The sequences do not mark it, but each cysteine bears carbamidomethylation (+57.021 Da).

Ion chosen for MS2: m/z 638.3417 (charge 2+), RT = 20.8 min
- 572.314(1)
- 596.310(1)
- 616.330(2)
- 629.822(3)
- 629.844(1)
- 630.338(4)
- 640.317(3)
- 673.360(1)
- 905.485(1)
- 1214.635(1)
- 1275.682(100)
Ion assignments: p 1275.682; p-NH3 2+ 629.822; y6 572.314; y7 673.360
Possible peptides:
- RFEAVTGATPAR: low, 60%

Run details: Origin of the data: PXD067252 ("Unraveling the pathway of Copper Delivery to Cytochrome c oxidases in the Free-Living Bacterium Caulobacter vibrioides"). The sample was obtained from Caulobacter vibrioides NA1000. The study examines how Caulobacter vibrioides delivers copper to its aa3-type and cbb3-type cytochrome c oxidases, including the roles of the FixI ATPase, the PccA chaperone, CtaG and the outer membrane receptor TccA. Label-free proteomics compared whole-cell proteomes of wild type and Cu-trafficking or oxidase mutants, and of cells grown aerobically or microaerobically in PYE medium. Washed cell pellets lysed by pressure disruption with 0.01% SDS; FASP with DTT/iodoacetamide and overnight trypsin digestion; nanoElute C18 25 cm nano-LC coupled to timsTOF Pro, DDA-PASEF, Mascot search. Sample conditions: strain: NA1000; material: whole cells. Digestion enzyme: trypsin. Tandem mass spectra were obtained on timsTOF Pro.